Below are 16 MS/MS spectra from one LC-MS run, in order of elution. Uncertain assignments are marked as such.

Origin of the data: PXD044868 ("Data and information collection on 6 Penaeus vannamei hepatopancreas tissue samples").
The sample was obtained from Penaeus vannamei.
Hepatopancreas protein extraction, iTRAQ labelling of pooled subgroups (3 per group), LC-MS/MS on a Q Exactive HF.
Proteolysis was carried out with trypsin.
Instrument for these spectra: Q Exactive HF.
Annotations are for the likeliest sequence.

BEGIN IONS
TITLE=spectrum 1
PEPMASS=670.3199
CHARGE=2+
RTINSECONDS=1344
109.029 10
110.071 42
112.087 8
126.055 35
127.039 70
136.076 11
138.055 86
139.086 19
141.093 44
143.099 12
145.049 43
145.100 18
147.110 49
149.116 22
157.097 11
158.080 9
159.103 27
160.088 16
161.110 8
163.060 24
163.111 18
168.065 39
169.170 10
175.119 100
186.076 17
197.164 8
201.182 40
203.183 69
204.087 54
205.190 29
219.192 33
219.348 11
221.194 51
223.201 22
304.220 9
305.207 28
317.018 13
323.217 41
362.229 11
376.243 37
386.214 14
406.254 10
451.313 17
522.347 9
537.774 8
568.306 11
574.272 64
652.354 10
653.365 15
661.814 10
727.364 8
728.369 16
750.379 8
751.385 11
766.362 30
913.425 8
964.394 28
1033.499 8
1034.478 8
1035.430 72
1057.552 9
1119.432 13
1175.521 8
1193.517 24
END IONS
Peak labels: 175.119: y1, 574.272: y4, 110.071: immonium H, 376.243: b1, 766.362: b5, 964.394: y8, 661.814: p-NH3++, 913.425: b6, 112.087: immonium R-NH3
Candidate sequences:
- (itraq8)-AGMSDFHDR	0.95

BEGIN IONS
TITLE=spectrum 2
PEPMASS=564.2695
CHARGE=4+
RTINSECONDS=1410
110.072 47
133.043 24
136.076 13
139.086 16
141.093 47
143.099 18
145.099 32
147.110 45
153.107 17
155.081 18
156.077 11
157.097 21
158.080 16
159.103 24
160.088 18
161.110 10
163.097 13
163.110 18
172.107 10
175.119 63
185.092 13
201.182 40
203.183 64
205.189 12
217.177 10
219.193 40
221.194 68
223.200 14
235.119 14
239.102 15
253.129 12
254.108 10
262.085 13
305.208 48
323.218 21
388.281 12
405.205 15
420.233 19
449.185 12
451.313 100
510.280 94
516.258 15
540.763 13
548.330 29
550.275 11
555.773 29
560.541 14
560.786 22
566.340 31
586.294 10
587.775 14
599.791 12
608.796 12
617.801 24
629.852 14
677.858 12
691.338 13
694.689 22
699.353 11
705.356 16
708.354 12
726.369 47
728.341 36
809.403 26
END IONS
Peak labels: 451.313: y1, 305.208: cleaved tag, 726.369: y3, 566.340: y2, 548.330: y2-H2O, 555.773: y7-CH4SO++, 809.403: b4, 133.043: immonium C(cam), 617.801: b9++, 405.205: b4++, 587.775: y7++, 540.763: b7++, 691.338: b10++, 262.085: b2, 608.796: b9-H2O++, 708.354: y3-H2O
Candidate sequences:
- TC(cam)K(itraq8)DPSSPGFM(ox)C(cam)DK(itraq8)	0.60
- TC(cam)K(itraq8)DPSSP(ox)GFMC(cam)DK(itraq8)	0.40
Localization is not certain.

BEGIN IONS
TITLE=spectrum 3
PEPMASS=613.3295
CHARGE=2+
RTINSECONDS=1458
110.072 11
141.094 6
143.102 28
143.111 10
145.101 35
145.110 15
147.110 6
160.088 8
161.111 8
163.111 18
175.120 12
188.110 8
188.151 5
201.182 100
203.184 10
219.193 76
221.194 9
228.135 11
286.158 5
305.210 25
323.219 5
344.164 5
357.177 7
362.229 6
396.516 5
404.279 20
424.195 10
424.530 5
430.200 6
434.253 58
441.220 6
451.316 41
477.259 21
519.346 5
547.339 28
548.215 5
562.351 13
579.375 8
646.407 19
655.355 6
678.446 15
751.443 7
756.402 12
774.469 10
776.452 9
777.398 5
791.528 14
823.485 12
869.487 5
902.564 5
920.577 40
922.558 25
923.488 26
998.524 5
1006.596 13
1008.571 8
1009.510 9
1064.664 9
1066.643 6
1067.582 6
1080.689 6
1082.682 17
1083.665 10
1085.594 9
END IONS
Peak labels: 175.120: y1, 756.402: y6, 110.072: immonium H, 228.135: b2, 424.195: y3-NH3, 357.177: b3, 655.355: y5, 441.220: y3, 869.487: y7, 998.524: y8
Candidate sequences:
- LNELTTIHER	0.85

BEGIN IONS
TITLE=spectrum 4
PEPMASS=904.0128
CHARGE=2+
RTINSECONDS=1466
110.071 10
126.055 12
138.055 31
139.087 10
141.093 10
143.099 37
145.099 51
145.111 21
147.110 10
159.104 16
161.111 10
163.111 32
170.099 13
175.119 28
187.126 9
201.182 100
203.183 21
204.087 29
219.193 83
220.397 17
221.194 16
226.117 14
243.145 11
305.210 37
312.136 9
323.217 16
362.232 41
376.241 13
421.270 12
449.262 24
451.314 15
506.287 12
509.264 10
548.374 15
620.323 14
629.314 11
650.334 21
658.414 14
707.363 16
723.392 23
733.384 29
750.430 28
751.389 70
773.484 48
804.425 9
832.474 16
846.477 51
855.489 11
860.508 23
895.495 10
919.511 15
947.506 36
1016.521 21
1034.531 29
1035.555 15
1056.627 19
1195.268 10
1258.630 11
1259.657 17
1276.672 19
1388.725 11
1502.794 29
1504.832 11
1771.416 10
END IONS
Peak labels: 751.389: b6, 846.477: b12++, 773.484: y4, 362.232: b1, 305.210: cleaved tag, 947.506: b8, 733.384: b6-H2O, 1034.531: b9, 449.262: b2, 723.392: y12++, 860.508: y5, 650.334: b5, 1016.521: b9-H2O, 1056.627: y7, 1259.657: b11, 548.374: y2, 919.511: a8, 658.414: y3-H2O, 421.270: a2, 506.287: b3, 895.495: p-NH3++
Candidate sequences:
- (itraq8)-GSGSGTPVSPQK(itraq8)P	0.99

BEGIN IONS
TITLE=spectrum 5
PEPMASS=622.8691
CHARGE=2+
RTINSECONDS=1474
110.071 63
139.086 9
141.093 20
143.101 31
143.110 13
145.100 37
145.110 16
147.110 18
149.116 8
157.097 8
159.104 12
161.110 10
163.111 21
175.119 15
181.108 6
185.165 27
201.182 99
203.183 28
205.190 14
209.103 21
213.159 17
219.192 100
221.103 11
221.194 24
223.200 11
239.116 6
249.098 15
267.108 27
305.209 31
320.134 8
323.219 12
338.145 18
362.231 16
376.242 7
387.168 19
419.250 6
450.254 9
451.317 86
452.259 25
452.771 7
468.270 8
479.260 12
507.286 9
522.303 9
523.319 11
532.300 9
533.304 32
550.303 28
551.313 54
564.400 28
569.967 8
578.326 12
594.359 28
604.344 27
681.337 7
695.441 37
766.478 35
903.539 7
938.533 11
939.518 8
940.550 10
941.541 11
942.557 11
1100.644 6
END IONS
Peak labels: 451.317: y1, 110.071: immonium H, 695.441: y3, 766.478: y4, 550.303: b5, 564.400: y2, 185.165: a2, 338.145: internal EHA, 213.159: b2, 479.260: b4, 522.303: a5, 320.134: internal EHA-H2O, 681.337: b6, 903.539: y5
Candidate sequences:
- LVEHAMIK(itraq8)	0.99

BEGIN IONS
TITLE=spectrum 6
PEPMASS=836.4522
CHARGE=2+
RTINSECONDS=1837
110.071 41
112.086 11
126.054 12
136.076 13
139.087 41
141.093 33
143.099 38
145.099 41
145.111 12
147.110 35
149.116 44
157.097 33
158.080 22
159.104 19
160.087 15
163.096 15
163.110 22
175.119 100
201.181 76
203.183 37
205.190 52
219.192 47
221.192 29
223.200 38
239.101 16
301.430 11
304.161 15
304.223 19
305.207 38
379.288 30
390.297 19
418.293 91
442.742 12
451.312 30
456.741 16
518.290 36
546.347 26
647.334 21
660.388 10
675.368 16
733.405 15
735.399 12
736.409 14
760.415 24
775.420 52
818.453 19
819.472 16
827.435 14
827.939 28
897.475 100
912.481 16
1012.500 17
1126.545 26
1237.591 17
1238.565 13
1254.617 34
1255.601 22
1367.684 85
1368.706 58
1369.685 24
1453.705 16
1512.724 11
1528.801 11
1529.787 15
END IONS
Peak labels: 897.475: y7, 175.119: y1, 418.293: b1, 775.420: b4, 110.071: immonium H, 518.290: y4, 1254.617: y10, 827.939: p-NH3++, 1126.545: y9, 546.347: b2, 760.415: y6, 647.334: y5, 390.297: a1, 1237.591: y10-NH3, 1012.500: y8, 456.741: b5++, 912.481: b5, 304.161: y2, 827.435: p-H2O++, 112.086: immonium R-NH3, 660.388: b3
Candidate sequences:
- (itraq8)-LQNN(deam)HIETLER	0.99

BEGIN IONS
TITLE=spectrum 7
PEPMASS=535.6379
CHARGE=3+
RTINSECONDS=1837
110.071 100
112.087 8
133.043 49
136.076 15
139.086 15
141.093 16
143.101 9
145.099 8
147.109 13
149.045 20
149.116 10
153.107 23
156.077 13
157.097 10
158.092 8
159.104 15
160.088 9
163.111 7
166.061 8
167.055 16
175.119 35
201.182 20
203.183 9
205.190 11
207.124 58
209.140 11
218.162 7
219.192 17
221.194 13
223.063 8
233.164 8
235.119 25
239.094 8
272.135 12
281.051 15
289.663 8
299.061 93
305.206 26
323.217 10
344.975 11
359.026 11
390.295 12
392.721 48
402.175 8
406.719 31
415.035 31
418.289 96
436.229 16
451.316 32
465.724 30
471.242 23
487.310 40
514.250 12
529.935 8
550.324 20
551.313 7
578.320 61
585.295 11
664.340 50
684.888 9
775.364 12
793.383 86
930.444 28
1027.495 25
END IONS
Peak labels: nothing assigned
Candidate sequences: none found

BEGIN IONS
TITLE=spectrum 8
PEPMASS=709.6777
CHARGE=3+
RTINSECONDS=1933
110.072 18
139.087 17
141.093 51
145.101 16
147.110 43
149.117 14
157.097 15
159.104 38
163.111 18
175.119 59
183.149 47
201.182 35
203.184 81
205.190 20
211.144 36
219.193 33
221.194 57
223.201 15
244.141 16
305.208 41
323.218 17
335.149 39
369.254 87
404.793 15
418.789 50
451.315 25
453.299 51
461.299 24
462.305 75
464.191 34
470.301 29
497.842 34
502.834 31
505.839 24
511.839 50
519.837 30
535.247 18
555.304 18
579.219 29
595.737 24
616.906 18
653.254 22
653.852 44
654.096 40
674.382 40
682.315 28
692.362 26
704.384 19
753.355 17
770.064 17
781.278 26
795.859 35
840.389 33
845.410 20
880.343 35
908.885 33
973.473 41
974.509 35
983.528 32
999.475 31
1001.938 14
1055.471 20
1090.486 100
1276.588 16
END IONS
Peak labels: 175.119: y1, 973.473: b6, 840.389: y8, 682.315: y6, 1055.471: y11, 535.247: y5, 753.355: y7
Candidate sequences:
- (itraq8)-TYTSSEVGSASAFSSEGR	0.90

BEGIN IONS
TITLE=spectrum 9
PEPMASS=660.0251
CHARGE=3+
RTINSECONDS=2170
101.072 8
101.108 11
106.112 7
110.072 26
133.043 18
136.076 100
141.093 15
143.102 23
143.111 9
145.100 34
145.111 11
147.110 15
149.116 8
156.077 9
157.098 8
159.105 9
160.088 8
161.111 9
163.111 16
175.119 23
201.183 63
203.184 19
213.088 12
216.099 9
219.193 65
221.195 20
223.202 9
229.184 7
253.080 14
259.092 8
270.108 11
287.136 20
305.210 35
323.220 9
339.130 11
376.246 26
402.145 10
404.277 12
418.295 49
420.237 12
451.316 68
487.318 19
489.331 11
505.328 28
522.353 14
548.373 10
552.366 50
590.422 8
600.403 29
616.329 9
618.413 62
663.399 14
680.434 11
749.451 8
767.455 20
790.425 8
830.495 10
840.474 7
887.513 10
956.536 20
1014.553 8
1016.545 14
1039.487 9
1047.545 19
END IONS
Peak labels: 136.076: immonium Y, 451.316: y1, 618.413: b3, 552.366: y2, 418.295: b1, 305.210: cleaved tag, 600.403: b3-H2O, 505.328: b2, 767.455: y4, 1047.545: b7, 487.318: b2-H2O, 133.043: immonium C(cam), 663.399: y3-NH3, 213.088: internal PD, 270.108: internal PDG, 887.513: b6, 830.495: b5, 216.099: internal SQ, 101.072: immonium Q, 749.451: y4-H2O, 590.422: a3
Candidate sequences:
- (itraq8)-ISLPDGC(cam)YSQTK(itraq8) picked at isotope +1	0.99

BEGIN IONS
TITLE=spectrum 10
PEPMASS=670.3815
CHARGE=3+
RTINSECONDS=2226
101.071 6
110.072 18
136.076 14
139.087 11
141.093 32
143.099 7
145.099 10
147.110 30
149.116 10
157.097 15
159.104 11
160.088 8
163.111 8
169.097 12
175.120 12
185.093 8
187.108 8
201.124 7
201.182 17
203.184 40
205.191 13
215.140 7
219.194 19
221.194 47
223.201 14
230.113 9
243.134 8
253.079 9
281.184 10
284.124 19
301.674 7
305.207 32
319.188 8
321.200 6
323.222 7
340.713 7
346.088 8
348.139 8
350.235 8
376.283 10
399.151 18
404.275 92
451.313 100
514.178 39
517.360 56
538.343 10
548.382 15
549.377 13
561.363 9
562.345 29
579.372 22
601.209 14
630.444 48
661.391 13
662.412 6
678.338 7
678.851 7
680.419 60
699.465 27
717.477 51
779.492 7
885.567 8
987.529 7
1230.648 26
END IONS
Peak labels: 451.313: y1, 404.275: b1, 680.419: y3, 517.360: b2, 717.477: b4, 630.444: b3, 562.345: y2-NH3, 699.465: b4-H2O, 1230.648: b9, 579.372: y2, 284.124: internal PAN(deam), 399.151: internal PAN(deam)D, 169.097: internal PA, 376.283: a1, 230.113: internal TQ, 561.363: y2-H2O, 346.088: internal N(deam)DD, 885.567: b6, 779.492: y4, 340.713: y3++, 662.412: y3-H2O, 101.071: immonium Q
Candidate sequences:
- (itraq8)-VILSPAN(deam)DDVTQK(itraq8)	0.95

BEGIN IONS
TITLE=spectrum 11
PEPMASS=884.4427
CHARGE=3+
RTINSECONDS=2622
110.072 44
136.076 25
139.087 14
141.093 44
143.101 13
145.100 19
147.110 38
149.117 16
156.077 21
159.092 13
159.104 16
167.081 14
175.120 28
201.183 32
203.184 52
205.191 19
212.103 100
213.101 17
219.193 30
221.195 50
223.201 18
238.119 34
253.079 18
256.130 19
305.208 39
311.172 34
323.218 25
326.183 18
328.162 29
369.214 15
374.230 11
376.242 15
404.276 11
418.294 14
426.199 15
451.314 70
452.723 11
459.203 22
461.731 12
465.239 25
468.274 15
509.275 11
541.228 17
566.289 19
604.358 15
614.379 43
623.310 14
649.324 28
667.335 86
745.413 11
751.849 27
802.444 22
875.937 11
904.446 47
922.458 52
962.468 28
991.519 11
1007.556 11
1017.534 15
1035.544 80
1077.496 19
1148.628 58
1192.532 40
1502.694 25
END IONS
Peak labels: 212.103: internal PN, 667.335: b3, 1035.544: b7, 451.314: y1, 1148.628: b8, 922.458: b6, 904.446: b6-H2O, 614.379: y2, 1192.532: y7, 238.119: internal TPG-H2O, 311.172: internal PNV, 962.468: y5, 649.324: b3-H2O, 751.849: y10++, 465.239: b1, 136.076: immonium Y, 1502.694: y10, 802.444: y4, 1077.496: y6, 566.289: b2, 256.130: internal TPG, 541.228: internal PNVN(deam)D, 369.214: internal PGTL, 1017.534: b7-H2O, 426.199: internal PNVN(deam), 745.413: y3
Candidate sequences:
- (itraq8)-C(cam)TTPGTLIPNVN(deam)DC(cam)GMYK(itraq8) picked at isotope +1	0.85

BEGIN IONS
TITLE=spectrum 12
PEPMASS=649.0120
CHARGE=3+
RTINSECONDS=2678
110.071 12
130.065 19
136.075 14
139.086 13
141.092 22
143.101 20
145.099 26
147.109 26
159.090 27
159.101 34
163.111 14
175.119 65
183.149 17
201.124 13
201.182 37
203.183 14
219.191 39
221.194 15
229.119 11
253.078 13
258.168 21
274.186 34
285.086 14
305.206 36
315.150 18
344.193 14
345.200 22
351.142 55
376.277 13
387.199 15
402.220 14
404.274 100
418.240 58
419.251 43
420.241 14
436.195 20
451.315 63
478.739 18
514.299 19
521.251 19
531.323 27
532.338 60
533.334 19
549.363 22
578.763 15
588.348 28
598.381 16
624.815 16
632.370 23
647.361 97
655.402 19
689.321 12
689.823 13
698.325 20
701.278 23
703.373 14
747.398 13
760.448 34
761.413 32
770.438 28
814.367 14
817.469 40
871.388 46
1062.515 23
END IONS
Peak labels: 647.361: b3, 451.315: y1, 532.338: b2, 419.251: b1, 761.413: b4, 770.438: y4, 159.090: immonium W, 1062.515: b6, 655.402: y3, 598.381: y2
Candidate sequences:
- (itraq8)-NLN(deam)NWDLN(deam)GFK(itraq8)	0.98

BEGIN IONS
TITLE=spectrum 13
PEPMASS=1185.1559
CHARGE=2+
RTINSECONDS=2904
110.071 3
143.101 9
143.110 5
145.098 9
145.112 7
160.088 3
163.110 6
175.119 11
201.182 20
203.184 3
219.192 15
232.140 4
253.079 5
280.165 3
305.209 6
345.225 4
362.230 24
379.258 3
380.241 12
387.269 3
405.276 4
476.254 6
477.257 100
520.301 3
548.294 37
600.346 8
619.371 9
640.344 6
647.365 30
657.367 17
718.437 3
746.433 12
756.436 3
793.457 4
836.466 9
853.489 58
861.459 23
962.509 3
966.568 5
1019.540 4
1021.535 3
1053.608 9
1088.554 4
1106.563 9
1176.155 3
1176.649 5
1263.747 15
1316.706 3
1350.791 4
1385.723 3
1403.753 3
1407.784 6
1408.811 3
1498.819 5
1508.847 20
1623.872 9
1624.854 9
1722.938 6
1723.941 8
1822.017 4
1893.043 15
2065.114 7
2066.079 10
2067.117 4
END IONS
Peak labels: 477.257: b2, 853.489: y9, 548.294: b3, 647.365: b4, 362.230: b1, 861.459: b6, 1508.847: y16, 657.367: y7, 1893.043: y20, 1263.747: y13, 746.433: b5, 175.119: y1, 1106.563: b9, 1053.608: y11, 619.371: a4, 836.466: y9-NH3, 1623.872: y17, 600.346: y6, 1723.941: y18 13C, 640.344: y7-NH3, 1722.938: y18, 1407.784: y15, 1176.649: p-NH3++, 1498.819: b13-H2O, 966.568: y10, 1088.554: b9-H2O, 1822.017: y19, 232.140: y2, 1350.791: y14, 1019.540: b8, 345.225: y3, 1316.706: b11, 1403.753: b12, 520.301: a3, 756.436: y8, 1385.723: b12-H2O, 962.509: b7, 718.437: a5, 1176.155: p-H2O++
Candidate sequences:
- (itraq8)-GN(deam)AVVDTGSPISIPVGPGTLGR	0.99

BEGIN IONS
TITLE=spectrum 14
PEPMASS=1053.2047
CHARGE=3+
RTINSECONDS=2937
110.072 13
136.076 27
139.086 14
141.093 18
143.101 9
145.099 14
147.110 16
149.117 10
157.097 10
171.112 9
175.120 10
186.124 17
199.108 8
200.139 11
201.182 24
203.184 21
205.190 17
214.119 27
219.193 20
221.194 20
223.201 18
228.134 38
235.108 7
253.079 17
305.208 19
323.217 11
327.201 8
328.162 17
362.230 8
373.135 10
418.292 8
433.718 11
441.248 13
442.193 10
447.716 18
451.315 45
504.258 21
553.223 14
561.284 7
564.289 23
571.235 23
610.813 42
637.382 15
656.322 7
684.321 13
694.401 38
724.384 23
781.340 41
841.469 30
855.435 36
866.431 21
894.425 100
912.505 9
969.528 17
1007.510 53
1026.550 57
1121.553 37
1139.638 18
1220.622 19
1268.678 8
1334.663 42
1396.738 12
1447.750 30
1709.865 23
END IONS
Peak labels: 894.425: b6, 1026.550: y8, 1007.510: b7, 451.315: y1, 1334.663: b10, 781.340: b5, 694.401: y4, 228.134: internal IN, 1121.553: b8, 855.435: y15++, 1447.750: b11, 841.469: y5, 214.119: internal NV, 564.289: b3, 1709.865: y15, 571.235: internal PTN(deam)GAE, 866.431: a6, 1220.622: b9, 1139.638: y9, 328.162: internal NVN, 969.528: y7, 186.124: internal NV-CO, 637.382: y3, 1396.738: y12, 200.139: internal IN-CO, 442.193: internal PTN(deam)GA, 373.135: internal N(deam)GAE, 912.505: y6, 171.112: internal GI, 199.108: internal PT, 1268.678: y10, 362.230: b1, 327.201: internal INV
Candidate sequences:
- (itraq8)-GSDC(cam)GIINVNIPTN(deam)GAEIGGAFGGEK(itraq8) picked at isotope +1	0.90

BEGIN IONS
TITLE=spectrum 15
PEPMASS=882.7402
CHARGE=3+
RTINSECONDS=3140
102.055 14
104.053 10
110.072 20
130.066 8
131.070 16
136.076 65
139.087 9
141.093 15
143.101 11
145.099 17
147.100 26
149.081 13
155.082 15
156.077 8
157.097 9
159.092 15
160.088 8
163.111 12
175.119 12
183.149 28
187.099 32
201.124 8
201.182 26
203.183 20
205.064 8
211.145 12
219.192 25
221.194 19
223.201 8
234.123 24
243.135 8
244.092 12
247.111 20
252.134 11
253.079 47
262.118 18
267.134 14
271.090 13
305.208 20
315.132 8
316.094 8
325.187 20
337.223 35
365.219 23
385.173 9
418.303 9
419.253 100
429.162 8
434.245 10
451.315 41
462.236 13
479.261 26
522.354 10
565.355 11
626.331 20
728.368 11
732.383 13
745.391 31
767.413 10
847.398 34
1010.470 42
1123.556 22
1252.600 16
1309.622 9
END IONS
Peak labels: 419.253: b1, 136.076: immonium Y, 1010.470: b6, 745.391: y7, 479.261: internal PGPIN, 365.219: internal PGPI, 1123.556: b7, 626.331: internal PGPINF, 325.187: internal PIN, 1252.600: b8, 102.055: y1-H2O, 267.134: y2, 732.383: b4, 252.134: internal PGP, 728.368: y7-NH3, 104.053: immonium M, 1309.622: b9, 315.132: internal NEA, 429.162: internal PTDD
Candidate sequences:
- (itraq8)-NPTDDYLEGMM(ox)NEAPGPINFT	0.45
- (itraq8)-NPTDDYLEGM(ox)MNEAPGPINFT	0.40
Localization is not certain.

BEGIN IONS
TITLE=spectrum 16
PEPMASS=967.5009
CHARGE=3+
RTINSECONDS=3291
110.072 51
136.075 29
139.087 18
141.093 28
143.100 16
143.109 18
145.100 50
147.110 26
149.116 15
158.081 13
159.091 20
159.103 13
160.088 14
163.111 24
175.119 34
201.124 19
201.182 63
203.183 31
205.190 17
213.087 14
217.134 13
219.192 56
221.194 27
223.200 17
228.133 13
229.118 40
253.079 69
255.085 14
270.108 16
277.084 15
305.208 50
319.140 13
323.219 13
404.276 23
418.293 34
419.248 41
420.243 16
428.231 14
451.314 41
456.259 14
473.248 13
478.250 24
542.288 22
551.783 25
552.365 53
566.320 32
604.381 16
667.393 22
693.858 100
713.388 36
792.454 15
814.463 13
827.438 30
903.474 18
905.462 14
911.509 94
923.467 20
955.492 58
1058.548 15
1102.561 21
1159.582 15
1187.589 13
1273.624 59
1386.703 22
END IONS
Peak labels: 911.509: y5, 1273.624: b8, 955.492: b5, 552.365: y2, 713.388: b3, 566.320: b2, 827.438: b4, 1386.703: b9, 667.393: y3, 1102.561: b6, 792.454: internal PFDK(itraq8), 1159.582: b7, 1058.548: y6, 456.259: y5++, 1187.589: y7, 814.463: y4, 319.140: internal FGN
Candidate sequences:
- (itraq8)-NFFNQFGNIVEVEM(ox)PFDK(itraq8)T	0.99